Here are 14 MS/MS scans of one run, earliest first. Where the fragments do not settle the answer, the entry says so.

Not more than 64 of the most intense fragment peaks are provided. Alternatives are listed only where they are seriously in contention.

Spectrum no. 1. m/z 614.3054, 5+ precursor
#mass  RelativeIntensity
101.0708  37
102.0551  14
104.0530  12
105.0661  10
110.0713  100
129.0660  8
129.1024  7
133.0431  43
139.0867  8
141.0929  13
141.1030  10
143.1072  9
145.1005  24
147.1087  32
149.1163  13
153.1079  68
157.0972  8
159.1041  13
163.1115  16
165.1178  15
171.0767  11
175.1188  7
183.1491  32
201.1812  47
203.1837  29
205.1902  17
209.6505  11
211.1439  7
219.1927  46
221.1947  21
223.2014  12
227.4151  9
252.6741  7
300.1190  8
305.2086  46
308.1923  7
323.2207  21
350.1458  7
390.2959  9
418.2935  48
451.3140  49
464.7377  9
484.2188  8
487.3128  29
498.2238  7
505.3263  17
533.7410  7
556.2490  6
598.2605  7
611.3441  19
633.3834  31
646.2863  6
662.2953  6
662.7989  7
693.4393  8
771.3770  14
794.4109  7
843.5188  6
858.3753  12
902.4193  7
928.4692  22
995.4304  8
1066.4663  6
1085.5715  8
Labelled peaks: 451.3140 = y1 +K(itraq8) | 611.3441 = y2 +C(cam) | 771.3770 = y3 +C(cam) | 902.4193 = y4 +M | 418.2935 = b1 +(itraq8)-L | 505.3263 = b2 +S | 633.3834 = b3 +Q | 843.5188 = b5 +PL | 794.4109 = b11++ | 487.3128 = b2-H2O | 390.2959 = a1 | 308.1923 = internal PLP | 350.1458 = internal PDH | 101.0708 = immonium Q | 102.0551 = immonium E | 104.0530 = immonium M | 110.0713 = immonium H | 133.0431 = immonium C(cam) | 305.2086 = tag ion
Candidate sequences: {"(itraq8)-LSQPLPDHHEELHAEQMC(cam)C(cam)K(itraq8)": 0.90}
Calculated monoisotopic mass: 3066.4935 Da
Mass error: -0.9 ppm
Explained intensity: 43%
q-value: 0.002

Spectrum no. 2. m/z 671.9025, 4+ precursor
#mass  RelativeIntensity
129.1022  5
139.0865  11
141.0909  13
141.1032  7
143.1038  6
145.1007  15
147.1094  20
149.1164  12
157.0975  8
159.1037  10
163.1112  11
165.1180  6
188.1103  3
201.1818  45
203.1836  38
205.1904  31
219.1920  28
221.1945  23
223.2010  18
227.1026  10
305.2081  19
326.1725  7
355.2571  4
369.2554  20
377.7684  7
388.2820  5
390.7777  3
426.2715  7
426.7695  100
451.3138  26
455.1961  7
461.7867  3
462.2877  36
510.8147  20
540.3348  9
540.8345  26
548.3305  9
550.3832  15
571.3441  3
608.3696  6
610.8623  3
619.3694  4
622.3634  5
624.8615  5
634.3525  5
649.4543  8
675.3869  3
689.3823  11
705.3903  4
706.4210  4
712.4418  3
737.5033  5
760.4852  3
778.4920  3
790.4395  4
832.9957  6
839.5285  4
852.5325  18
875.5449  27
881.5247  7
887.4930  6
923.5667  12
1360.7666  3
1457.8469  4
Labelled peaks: 451.3138 = y1 +K(itraq8) | 550.3832 = y2 +V | 649.4543 = y3 +V | 778.4920 = y4 +E | 875.5449 = y5 +P | 832.9957 = y9++ | 881.5247 = y10++ +P | 737.5033 = b1 +(itraq8)-K(itraq8) | 369.2554 = b1++ | 852.5325 = b2 +D | 426.7695 = b2++ | 923.5667 = b3 +A | 462.2877 = b3++ | 510.8147 = b4++ +P | 624.8615 = b6++ +PM | 689.3823 = b7++ +E | 760.4852 = y4-H2O | 455.1961 = internal PPME | 790.4395 = internal PMEK(itraq8) | 887.4930 = internal PPMEK(itraq8) | 305.2081 = tag ion
Candidate sequences: {"(itraq8)-K(itraq8)DAPPMEK(itraq8)PEVVK(itraq8)": 0.99}
Calculated monoisotopic mass: 2683.6017 Da
Mass error: -7.8 ppm
Explained intensity: 44%
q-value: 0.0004

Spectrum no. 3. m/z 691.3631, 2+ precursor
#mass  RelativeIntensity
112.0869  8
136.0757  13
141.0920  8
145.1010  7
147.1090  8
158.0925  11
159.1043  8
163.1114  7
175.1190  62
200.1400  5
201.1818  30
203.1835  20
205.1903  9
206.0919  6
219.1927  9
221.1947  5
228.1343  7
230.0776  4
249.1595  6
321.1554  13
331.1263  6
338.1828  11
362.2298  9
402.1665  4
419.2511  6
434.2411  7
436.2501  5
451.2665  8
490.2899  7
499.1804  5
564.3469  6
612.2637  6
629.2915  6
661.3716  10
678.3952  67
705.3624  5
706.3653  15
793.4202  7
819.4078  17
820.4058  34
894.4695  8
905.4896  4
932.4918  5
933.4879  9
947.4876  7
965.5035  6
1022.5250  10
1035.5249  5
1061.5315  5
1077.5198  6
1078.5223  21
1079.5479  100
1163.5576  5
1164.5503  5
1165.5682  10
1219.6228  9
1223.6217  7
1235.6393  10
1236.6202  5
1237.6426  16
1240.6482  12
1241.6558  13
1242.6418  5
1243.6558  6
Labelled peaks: 175.1190 = y1 +R | 436.2501 = b1 +(itraq8)-M | 965.5035 = b6 | 158.0925 = y1-NH3 | 947.4876 = b6-H2O | 1061.5315 = b7-NH3 | 112.0869 = immonium R-NH3
Candidate sequences: {"(itraq8)-MQAQAMIER": 0.40, "other": 0.60}

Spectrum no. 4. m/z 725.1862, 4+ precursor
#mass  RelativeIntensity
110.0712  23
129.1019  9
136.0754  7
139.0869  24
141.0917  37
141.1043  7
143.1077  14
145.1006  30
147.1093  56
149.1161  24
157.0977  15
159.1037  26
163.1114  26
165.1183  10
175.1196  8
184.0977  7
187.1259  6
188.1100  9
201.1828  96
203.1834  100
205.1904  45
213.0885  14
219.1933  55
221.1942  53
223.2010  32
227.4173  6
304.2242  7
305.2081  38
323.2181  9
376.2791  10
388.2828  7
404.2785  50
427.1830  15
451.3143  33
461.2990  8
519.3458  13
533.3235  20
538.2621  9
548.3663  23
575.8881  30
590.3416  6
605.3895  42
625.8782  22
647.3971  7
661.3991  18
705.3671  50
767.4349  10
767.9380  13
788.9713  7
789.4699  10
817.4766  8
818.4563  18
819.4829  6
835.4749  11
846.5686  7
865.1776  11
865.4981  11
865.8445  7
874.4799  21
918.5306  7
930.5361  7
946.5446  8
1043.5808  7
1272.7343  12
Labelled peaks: 451.3143 = y1 +K(itraq8) | 548.3663 = y2 +P | 605.3895 = y3 +G | 519.3458 = y4++ +K(itraq8) | 575.8881 = y5++ +I | 788.9713 = y9++ | 404.2785 = b1 +(itraq8)-V | 533.3235 = b2 +E | 590.3416 = b3 +G | 705.3671 = b4 +D | 818.4563 = b5 +L | 625.8782 = b6++ +K(itraq8) | 661.3991 = b7++ +A | 767.4349 = b9++ +PD | 874.4799 = b11++ +VD | 376.2791 = a1 | 305.2081 = tag ion | 767.9380 = b9++ isotope | 789.4699 = y9++ isotope
Candidate sequences: {"(itraq8)-VEGDLK(itraq8)APDVDIK(itraq8)GPK(itraq8)": 0.98}
Calculated monoisotopic mass: 2896.7308 Da
Mass error: -5.2 ppm
Explained intensity: 32%
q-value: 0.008

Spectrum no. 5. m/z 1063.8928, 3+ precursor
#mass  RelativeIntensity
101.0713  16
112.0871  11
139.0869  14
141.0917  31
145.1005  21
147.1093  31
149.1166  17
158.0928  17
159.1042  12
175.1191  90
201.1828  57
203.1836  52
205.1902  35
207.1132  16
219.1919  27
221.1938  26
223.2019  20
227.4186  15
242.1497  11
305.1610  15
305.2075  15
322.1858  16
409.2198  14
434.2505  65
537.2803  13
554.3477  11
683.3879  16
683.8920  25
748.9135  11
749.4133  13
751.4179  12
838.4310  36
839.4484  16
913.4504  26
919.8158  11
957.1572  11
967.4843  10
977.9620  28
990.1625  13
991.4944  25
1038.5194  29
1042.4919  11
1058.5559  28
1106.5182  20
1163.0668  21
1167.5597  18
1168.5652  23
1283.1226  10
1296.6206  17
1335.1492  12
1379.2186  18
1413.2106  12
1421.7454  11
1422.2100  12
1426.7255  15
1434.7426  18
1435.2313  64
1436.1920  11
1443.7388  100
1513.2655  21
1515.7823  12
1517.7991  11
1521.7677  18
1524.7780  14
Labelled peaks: 175.1191 = y1 +R | 322.1858 = y2 +F | 409.2198 = y3 +S | 537.2803 = y4 +Q | 751.4179 = y6 +TL | 838.4310 = y7 +S | 967.4843 = y8 +E | 1038.5194 = y9 +A | 1167.5597 = y10 +E | 1296.6206 = y11 +E | 434.2505 = b1 +(itraq8)-E | 554.3477 = b4++ +K(itraq8)LQ | 683.3879 = b6++ +EE | 748.9135 = b7++ +M | 1434.7426 = b19++ | 158.0928 = y1-NH3 | 305.1610 = y2-NH3 | 101.0713 = immonium Q | 112.0871 = immonium R-NH3 | 683.8920 = b6++ isotope | 749.4133 = b7++ isotope | 1168.5652 = y10 isotope
Candidate sequences: {"(itraq8)-EK(itraq8)LQEEMLQREEAESTLQSFR": 0.99}
Calculated monoisotopic mass: 3188.6597 Da
Mass error: -1.0 ppm
Explained intensity: 34%
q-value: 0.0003

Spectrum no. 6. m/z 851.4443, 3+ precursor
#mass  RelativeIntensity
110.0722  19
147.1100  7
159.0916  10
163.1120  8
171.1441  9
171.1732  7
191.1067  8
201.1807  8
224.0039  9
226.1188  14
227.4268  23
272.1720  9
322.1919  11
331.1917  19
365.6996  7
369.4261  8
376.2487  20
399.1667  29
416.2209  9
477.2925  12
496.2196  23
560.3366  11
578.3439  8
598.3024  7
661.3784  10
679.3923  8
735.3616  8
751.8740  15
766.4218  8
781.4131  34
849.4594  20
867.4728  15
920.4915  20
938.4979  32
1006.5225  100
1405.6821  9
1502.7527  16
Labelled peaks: 272.1720 = y2 +PR | 781.4131 = y6 | 1006.5225 = y8 +PQ | 376.2487 = b1 +(itraq8)-A | 477.2925 = b2 +T | 578.3439 = b3 +T | 679.3923 = b4 +T | 766.4218 = b5 +S | 867.4728 = b6 +T | 938.4979 = b7 +A | 560.3366 = b3-H2O | 661.3784 = b4-H2O | 849.4594 = b6-H2O | 920.4915 = b7-H2O | 226.1188 = internal PQ | 399.1667 = internal PWD | 496.2196 = internal PPWD | 735.3616 = internal PQPQFH | 110.0722 = immonium H | 159.0916 = immonium W
Candidate sequences: {"(itraq8)-ATTTSTALPPWDPQPQFHPR": 0.99}
Calculated monoisotopic mass: 2551.3126 Da
Mass error: -0.6 ppm
Explained intensity: 69%
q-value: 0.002

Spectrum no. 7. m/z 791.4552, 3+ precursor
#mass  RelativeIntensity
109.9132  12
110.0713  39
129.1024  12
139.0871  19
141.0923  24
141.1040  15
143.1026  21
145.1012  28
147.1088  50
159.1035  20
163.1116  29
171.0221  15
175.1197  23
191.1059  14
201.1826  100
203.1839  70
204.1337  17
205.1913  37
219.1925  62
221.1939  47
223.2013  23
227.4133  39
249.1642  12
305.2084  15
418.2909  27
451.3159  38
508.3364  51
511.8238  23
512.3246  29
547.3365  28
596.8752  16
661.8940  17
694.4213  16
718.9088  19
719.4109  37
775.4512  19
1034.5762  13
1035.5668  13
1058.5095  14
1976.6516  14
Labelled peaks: 451.3159 = y1 +K(itraq8) | 508.3364 = y2 +G | 418.2909 = b1 +(itraq8)-L | 511.8238 = b4++ +GK(itraq8)D | 547.3365 = b5++ +A | 596.8752 = b6++ +V | 718.9088 = b8++ +ED | 775.4512 = b9++ +L | 305.2084 = tag ion | 512.3246 = b4++ isotope
Candidate sequences: {"(itraq8)-LGK(itraq8)DAVEDLESVGK(itraq8)": 0.85, "other": 0.15}
Calculated monoisotopic mass: 2371.3727 Da
Mass error: -12.2 ppm
Explained intensity: 24%
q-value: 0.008

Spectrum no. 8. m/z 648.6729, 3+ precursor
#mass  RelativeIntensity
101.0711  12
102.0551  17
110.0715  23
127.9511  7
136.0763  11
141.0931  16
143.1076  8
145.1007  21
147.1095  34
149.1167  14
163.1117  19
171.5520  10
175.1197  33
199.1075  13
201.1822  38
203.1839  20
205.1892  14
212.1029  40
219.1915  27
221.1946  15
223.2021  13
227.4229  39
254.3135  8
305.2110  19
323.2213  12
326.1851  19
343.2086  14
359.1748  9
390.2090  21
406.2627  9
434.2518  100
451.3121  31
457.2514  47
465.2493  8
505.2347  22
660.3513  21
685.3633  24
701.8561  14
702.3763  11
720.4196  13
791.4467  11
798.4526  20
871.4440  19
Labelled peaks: 175.1197 = y1 +R | 343.2086 = y3 +PA | 457.2514 = y4 +N | 685.3633 = y6 +LD | 798.4526 = y7 +L | 434.2518 = b1 +(itraq8)-E | 660.3513 = b3 +PE | 871.4440 = b5 +PN | 326.1851 = y3-NH3 | 406.2627 = a1 | 101.0711 = immonium Q | 102.0551 = immonium E | 305.2110 = tag ion
Candidate sequences: {"(itraq8)-EPEPNFQLLDNPAR": 0.95}
Calculated monoisotopic mass: 1943.0055 Da
Mass error: -4.5 ppm
Explained intensity: 39%
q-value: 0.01

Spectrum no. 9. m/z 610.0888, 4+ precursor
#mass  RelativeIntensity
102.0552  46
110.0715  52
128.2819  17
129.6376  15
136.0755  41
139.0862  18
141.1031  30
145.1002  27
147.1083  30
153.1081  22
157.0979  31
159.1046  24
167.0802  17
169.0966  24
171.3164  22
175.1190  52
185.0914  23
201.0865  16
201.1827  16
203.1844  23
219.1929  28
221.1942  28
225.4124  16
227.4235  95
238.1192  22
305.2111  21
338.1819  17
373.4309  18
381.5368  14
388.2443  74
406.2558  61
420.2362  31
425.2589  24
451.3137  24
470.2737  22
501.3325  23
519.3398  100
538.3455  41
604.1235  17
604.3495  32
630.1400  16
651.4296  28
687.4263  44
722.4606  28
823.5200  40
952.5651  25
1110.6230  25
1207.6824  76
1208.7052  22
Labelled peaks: 175.1190 = y1 +R | 425.2589 = y3 +LH | 538.3455 = y4 +L | 651.4296 = y5 +L | 722.4606 = y6 +A | 823.5200 = y7 +T | 952.5651 = y8 +E | 1110.6230 = y10 +SA | 1207.6824 = y11 +P | 604.3495 = y11++ | 406.2558 = b1 +(itraq8)-T | 519.3398 = b2 +L | 687.4263 = b4 +PA | 501.3325 = b2-H2O | 141.1031 = internal PA-CO | 157.0979 = internal PS-CO | 167.0802 = internal PS-H2O | 169.0966 = internal PA | 185.0914 = internal PS | 201.0865 = internal AE | 102.0552 = immonium E | 110.0715 = immonium H | 305.2111 = tag ion
Candidate sequences: {"(itraq8)-TLPAEEDGLPSAETALLLHR": 0.90}
Calculated monoisotopic mass: 2436.3167 Da
Mass error: +3.8 ppm
Explained intensity: 55%
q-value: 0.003

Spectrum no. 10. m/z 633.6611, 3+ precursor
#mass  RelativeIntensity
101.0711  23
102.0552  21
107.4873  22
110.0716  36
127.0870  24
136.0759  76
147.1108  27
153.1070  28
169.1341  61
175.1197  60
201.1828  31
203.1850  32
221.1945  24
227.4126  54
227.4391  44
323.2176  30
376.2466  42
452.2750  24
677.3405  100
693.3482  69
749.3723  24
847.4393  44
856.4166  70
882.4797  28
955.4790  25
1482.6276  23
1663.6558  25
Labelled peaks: 175.1197 = y1 +R | 693.3482 = y5 | 856.4166 = y6 +Y | 955.4790 = y7 +V | 376.2466 = b1 +(itraq8)-A | 677.3405 = b4 +EGD | 847.4393 = b6 +LG | 101.0711 = immonium Q | 102.0552 = immonium E | 136.0759 = immonium Y
Candidate sequences: {"(itraq8)-AEGDLGPVYGFQWR": 0.95}
Calculated monoisotopic mass: 1897.9630 Da
Mass error: -0.8 ppm
Explained intensity: 50%
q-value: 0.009

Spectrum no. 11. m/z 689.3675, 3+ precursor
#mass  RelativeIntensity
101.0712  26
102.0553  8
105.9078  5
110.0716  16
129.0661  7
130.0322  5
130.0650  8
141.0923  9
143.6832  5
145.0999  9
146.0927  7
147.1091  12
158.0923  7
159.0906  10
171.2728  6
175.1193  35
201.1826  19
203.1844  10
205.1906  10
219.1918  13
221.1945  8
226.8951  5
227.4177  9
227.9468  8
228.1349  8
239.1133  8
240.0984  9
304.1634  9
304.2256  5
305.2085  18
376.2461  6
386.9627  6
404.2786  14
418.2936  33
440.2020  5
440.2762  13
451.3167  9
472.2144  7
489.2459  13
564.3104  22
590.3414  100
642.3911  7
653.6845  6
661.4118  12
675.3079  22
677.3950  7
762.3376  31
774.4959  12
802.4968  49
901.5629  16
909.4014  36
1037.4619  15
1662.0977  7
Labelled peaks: 175.1193 = y1 +R | 304.1634 = y2 +E | 489.2459 = y4 +NA | 675.3079 = y6 +GE | 762.3376 = y7 +S | 909.4014 = y8 +F | 1037.4619 = y9 +Q | 418.2936 = b1 +(itraq8)-I | 590.3414 = b3 +GD | 802.4968 = b5 +VL | 901.5629 = b6 +V | 158.0923 = y1-NH3 | 472.2144 = y4-NH3 | 228.1349 = internal VQ | 101.0712 = immonium Q | 102.0553 = immonium E
Candidate sequences: {"(itraq8)-IGDVLVQQFSGENAER": 0.99}
Calculated monoisotopic mass: 2065.0747 Da
Mass error: +2.9 ppm
Explained intensity: 54%
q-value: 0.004

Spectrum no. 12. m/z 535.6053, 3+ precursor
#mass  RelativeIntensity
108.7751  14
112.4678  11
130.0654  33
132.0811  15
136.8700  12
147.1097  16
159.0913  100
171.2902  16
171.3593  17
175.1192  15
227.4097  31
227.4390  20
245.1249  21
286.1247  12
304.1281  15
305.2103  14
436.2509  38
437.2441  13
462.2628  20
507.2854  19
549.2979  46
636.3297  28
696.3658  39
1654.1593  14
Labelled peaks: 175.1192 = y1 +R | 462.2628 = y4 +SLS | 549.2979 = y5 +S | 696.3658 = y6 +F | 436.2509 = b1 +(itraq8)-M | 507.2854 = b2 +A | 636.3297 = b3 +E | 245.1249 = y2-NH3 | 159.0913 = immonium W | 305.2103 = tag ion
Candidate sequences: {"(itraq8)-MAESWFSSLSR": 0.98}
Calculated monoisotopic mass: 1603.7971 Da
Mass error: -1.9 ppm
Explained intensity: 59%
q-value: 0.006

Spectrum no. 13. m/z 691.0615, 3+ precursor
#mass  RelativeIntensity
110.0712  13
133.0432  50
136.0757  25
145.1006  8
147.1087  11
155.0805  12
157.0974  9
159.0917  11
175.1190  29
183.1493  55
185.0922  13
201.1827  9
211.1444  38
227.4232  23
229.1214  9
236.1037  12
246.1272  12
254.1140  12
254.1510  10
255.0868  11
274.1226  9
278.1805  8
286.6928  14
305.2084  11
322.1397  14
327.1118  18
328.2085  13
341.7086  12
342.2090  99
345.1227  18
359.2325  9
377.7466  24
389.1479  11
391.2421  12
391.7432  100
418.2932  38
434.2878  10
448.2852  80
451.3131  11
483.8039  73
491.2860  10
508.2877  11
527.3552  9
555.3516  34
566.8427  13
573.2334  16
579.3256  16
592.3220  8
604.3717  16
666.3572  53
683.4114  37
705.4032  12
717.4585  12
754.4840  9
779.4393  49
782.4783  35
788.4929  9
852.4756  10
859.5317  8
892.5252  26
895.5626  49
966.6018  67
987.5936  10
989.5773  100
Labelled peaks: 451.3131 = y1 +K(itraq8) | 491.2860 = b1 +(itraq8)-W | 604.3717 = b2 +L | 717.4585 = b3 +L | 788.4929 = b4 +A | 859.5317 = b5 +A | 987.5936 = b7 +AG | 434.2878 = y1-NH3 | 159.0917 = immonium W | 305.2084 = tag ion
Candidate sequences: {"(itraq8)-WLLAAAGVEFEEK(itraq8)": 0.45, "other": 0.55}

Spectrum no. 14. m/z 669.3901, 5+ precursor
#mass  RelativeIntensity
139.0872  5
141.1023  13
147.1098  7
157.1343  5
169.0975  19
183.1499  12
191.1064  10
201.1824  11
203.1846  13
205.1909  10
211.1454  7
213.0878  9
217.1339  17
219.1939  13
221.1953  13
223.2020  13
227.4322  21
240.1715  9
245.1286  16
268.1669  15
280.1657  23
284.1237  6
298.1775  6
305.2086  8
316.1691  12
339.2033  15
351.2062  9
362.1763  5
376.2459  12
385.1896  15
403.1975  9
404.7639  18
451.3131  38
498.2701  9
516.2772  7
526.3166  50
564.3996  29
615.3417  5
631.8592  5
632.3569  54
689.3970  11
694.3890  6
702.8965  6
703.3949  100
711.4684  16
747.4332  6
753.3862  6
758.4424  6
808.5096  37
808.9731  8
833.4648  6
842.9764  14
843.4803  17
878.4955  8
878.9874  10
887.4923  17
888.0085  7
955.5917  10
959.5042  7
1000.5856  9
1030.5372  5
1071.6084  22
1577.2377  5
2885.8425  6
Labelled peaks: 451.3131 = y1 +K(itraq8) | 564.3996 = y2 +L | 711.4684 = y3 +F | 808.5096 = y4 +P | 404.7639 = y4++ | 955.5917 = y5 +F | 376.2459 = b1 +(itraq8)-A | 526.3166 = b5++ | 632.3569 = b7++ +PD | 703.3949 = b9++ +AA | 887.4923 = b13++ | 694.3890 = b9-H2O++ | 842.9764 = b12-H2O++ | 843.4803 = b12-NH3++ | 878.4955 = b13-H2O++ | 878.9874 = b13-NH3++ | 141.1023 = internal AP-CO | 169.0975 = internal AP | 213.0878 = internal PD | 217.1339 = internal FP-CO | 245.1286 = internal FP | 284.1237 = internal GEP | 403.1975 = internal PAFS | 516.2772 = internal PAFSL | 615.3417 = internal PAFSLV | 305.2086 = tag ion
Candidate sequences: {"(itraq8)-AGK(itraq8)GEPDAAPLSAPAFSLVFPFLK(itraq8)": 0.90}
Calculated monoisotopic mass: 3341.9156 Da
Mass error: -0.4 ppm
Explained intensity: 60%
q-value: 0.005

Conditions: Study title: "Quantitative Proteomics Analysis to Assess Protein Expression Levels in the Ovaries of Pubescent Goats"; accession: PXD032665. Species of origin: Capra hircus. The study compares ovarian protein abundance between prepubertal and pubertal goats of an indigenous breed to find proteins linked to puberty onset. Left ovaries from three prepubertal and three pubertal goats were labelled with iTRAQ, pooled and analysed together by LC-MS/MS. Conditions of this sample: strain: Anhui white goat; material: ovary; itraq mix: prepubertal and pubertal ovaries. Digestion enzyme: trypsin. Instrument used: Q Exactive HF.